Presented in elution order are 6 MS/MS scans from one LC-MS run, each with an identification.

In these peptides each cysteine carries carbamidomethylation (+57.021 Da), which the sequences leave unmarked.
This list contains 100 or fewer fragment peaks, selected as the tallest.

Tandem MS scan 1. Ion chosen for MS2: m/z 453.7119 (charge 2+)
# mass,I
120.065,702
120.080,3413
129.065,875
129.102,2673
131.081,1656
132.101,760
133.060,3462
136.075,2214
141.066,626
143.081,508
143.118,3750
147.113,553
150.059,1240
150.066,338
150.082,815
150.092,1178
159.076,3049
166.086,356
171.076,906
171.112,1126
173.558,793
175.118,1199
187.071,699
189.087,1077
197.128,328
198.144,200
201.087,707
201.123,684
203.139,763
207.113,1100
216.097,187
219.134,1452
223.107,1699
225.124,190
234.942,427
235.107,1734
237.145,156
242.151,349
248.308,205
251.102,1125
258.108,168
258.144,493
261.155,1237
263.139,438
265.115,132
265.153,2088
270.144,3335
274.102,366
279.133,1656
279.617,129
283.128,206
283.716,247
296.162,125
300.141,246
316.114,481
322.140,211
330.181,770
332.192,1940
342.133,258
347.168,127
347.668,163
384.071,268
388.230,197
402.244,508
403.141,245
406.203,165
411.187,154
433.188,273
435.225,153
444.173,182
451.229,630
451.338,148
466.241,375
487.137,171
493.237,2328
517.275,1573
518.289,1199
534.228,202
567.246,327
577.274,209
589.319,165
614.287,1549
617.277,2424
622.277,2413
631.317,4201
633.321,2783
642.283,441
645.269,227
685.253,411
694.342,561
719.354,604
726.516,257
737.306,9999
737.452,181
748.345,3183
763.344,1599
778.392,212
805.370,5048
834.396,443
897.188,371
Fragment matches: {"y1 +K": 147.113, "y2 +N": 261.155, "y3 +A": 332.192, "y5 +SV": 518.289, "y6 +D": 633.321, "y7 +D": 748.345, "y8 +G": 805.370, "b2 +TG": 159.076, "b3 +D": 274.102, "y1-H2O": 129.102, "b2-H2O": 141.066, "a2": 131.081, "internal SVA": 258.144}
Top hit: TGDDSVANK
Estimated confidence: 0.95
Molecular formula: C35H59N11O17; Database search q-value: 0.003

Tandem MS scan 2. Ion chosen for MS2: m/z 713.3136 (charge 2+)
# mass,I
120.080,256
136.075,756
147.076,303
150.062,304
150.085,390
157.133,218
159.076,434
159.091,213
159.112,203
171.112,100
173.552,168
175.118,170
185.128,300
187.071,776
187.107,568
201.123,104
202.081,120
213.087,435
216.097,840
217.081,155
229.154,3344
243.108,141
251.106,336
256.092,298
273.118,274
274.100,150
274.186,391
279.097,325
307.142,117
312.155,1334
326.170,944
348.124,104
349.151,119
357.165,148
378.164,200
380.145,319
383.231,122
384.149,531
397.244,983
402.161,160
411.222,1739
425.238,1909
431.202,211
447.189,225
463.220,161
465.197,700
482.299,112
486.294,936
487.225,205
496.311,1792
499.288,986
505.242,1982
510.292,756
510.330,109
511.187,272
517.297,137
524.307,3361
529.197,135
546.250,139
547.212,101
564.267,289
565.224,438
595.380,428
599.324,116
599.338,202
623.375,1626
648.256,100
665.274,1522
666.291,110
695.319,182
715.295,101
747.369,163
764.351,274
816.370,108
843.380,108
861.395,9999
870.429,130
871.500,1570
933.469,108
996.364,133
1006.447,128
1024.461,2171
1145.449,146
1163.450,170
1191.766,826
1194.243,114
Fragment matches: {"y2 +CK": 307.142, "y4 +PT": 505.242, "y5 +C": 665.274, "y6 +V": 764.351, "y7 +P": 861.395, "y7++": 431.202, "y8 +Y": 1024.461, "b2 +DA": 187.071, "b3 +S": 274.100, "b4 +Q": 402.161, "b5 +Y": 565.224, "y7-H2O": 843.380, "y8-H2O": 1006.447, "b3-H2O": 256.092, "b4-H2O": 384.149, "b5-H2O": 547.212, "a2": 159.076, "imm(Y)": 136.075}
Top hit: DASQYPVCPTCK
Estimated confidence: 0.98
Molecular formula: C59H92N16O21S2; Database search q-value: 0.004

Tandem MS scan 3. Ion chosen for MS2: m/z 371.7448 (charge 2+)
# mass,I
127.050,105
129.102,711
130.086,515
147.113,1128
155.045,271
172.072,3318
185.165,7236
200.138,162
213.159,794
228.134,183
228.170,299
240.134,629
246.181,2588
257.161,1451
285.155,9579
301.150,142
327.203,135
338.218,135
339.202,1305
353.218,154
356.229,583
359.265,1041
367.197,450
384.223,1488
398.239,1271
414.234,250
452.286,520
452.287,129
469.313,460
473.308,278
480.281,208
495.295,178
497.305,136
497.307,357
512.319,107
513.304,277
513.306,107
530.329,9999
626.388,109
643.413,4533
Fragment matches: {"y1 +K": 147.113, "y2 +V": 246.181, "y3 +L": 359.265, "y4 +N": 473.308, "y5 +G": 530.329, "y6 +I": 643.413, "b2 +VI": 213.159, "b4 +GN": 384.223, "b5 +L": 497.307, "y1-H2O": 129.102, "y1-NH3": 130.086, "y2-H2O": 228.170, "y5-NH3": 513.304, "y6-NH3": 626.388, "b4-NH3": 367.197, "b5-NH3": 480.281, "a2": 185.165, "a4": 356.229, "a5": 469.313, "internal GN": 172.072, "internal NL-CO": 200.138, "internal NL": 228.134, "internal IGN": 285.155, "internal NLV": 327.203, "internal IGNL": 398.239}
Top hit: VIGNLVK
Estimated confidence: 0.98
Molecular formula: C34H63N9O9; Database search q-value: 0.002

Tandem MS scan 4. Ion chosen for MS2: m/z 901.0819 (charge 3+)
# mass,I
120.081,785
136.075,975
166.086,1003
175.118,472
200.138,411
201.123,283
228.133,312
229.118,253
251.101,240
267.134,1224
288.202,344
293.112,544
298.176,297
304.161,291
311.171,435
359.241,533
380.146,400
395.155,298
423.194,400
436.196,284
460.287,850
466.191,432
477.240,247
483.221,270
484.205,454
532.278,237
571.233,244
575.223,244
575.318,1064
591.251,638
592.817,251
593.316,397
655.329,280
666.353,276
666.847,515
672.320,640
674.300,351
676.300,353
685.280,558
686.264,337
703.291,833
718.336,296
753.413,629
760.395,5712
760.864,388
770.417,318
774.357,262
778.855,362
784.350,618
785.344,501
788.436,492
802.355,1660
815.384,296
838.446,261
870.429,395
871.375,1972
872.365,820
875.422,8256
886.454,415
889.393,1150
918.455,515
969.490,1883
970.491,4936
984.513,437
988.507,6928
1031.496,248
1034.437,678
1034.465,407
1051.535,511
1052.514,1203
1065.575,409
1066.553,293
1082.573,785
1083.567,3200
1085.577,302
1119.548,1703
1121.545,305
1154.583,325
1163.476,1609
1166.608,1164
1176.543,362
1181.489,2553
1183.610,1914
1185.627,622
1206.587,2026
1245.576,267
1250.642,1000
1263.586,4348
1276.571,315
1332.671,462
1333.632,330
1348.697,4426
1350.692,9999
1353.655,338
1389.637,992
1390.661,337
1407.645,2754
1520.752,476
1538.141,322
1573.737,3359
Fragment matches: {"y1 +R": 175.118, "y2 +L": 288.202, "y3 +A": 359.241, "y4 +T": 460.287, "y5 +D": 575.318, "y7 +GQ": 760.395, "y8 +D": 875.422, "y9 +L": 988.507, "y10 +M": 1119.548, "y11 +S": 1206.587, "y12 +G": 1263.586, "y14 +GS": 1407.645, "y15 +I": 1520.752, "y15++": 760.864, "b2 +QV": 228.133, "b7": 703.291, "b8 +V": 802.355, "b9 +S": 889.393, "b11 +YE": 1181.489, "y9-H2O": 970.491, "y12-H2O": 1245.576, "y13-NH3": 1333.632, "y14-H2O": 1389.637, "b5-H2O": 483.221, "b5-NH3": 484.205, "b6-NH3": 571.233, "b7-H2O": 685.280, "b7-NH3": 686.264, "b8-H2O": 784.350, "b8-NH3": 785.344, "b9-H2O": 871.375, "b9-NH3": 872.365, "b10-H2O": 1034.437, "b11-H2O": 1163.476, "b12-H2O": 1276.571, "a2": 200.138, "a8": 774.357, "internal LD-CO": 201.123, "internal LD": 229.118, "internal SY": 251.101, "internal YE": 293.112, "internal SYE": 380.146, "imm(Y)": 136.075}
Top hit: QVDSASDVSYEIGSGSMLDGQDTALR
Estimated confidence: 0.99
Molecular formula: C110H177N31O46S; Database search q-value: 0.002; Source protein: Trigger factor (tig, A0A2I1HZC6)

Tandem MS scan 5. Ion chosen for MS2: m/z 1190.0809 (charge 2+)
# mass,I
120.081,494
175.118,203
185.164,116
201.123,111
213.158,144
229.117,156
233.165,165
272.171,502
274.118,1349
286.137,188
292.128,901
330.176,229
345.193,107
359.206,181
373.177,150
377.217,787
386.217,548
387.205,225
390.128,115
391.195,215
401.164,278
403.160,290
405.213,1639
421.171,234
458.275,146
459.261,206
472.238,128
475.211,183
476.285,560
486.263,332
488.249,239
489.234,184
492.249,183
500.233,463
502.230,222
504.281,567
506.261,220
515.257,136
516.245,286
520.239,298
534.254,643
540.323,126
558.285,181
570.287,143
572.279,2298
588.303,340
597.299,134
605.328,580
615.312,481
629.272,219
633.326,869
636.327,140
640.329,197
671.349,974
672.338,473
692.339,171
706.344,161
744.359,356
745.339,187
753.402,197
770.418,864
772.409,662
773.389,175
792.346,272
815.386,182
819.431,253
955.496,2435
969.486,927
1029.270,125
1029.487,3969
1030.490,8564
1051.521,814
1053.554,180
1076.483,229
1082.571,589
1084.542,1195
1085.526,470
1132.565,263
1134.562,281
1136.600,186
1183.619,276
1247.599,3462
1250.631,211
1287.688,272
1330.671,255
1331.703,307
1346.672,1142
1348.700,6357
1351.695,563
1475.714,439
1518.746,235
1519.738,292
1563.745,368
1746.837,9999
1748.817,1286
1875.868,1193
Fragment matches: {"y1 +R": 175.118, "y2 +P": 272.171, "y3 +N": 386.217, "y4 +E": 515.257, "y5 +G": 572.279, "y6 +V": 671.349, "y7 +V": 770.418, "y9 +GQ": 955.496, "y10 +E": 1084.542, "y11 +Y": 1247.599, "y12 +V": 1346.672, "y13 +E": 1475.714, "y16 +PSS": 1746.837, "y17 +E": 1875.868, "b3 +GSF": 292.128, "b4 +I": 405.213, "b5 +V": 504.281, "b6 +E": 633.326, "b11": 1132.565, "y7-NH3": 753.402, "b3-H2O": 274.118, "b4-H2O": 387.205, "b5-H2O": 486.263, "b6-H2O": 615.312, "a4": 377.217, "a5": 476.285, "a6": 605.328, "internal IV-CO": 185.164, "internal VE-CO": 201.123, "internal IV": 213.158, "internal VE": 229.117, "internal VGE": 286.137, "internal EPSS": 401.164, "internal PSSEV": 500.233, "imm(F)": 120.081}
Top hit: GSFIVEPSSEVYEGQVVGENPR
Estimated confidence: 0.99
Molecular formula: C104H159N27O37; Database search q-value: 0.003

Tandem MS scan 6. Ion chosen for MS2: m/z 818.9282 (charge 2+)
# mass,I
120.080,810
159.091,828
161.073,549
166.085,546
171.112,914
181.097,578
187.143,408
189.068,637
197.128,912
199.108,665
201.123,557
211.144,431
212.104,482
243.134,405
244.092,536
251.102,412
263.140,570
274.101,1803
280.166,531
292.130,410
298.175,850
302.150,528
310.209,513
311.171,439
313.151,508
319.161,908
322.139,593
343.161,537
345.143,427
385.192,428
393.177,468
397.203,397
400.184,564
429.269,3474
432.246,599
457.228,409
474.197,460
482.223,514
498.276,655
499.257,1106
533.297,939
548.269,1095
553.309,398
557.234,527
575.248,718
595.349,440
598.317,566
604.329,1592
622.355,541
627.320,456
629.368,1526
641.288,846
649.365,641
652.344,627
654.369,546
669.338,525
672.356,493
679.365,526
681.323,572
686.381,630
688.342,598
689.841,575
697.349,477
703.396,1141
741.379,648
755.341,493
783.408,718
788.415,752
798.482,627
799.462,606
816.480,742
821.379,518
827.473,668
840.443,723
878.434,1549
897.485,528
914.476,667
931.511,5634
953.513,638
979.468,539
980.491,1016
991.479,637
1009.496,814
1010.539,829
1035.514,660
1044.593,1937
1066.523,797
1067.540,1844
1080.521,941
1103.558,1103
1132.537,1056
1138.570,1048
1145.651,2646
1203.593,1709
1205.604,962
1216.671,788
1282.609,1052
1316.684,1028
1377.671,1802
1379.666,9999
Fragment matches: {"y3 +DGK": 319.161, "y4 +I": 432.246, "y5 +T": 533.297, "y6 +A": 604.329, "y7 +V": 703.396, "y8 +L": 816.480, "y9 +D": 931.511, "y10 +I": 1044.593, "y11 +T": 1145.651, "y12 +A": 1216.671, "b3 +TGD": 274.101, "b8": 821.379, "b12": 1205.604, "y7-NH3": 686.381, "y8-H2O": 798.482, "y8-NH3": 799.462, "y9-NH3": 914.476, "b5-H2O": 474.197, "b6-H2O": 575.248, "imm(F)": 120.080}
Top hit: TGDFATIDLVATIDGK
Estimated confidence: 0.99
Molecular formula: C72H117N17O26; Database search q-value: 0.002; Source protein: Trigger factor (tig, A0A2I1HZC6)

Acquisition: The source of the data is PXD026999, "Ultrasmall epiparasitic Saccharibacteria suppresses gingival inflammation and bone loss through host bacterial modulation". The sample under study is from Schaalia odontolytica. The sample: material: cell wall; medium: brain heart infusion (BHI) broth; time: 24 h growth; extract: mutanolysin-released cell wall proteins. Digestion enzyme: trypsin. Instrument used: Orbitrap Fusion.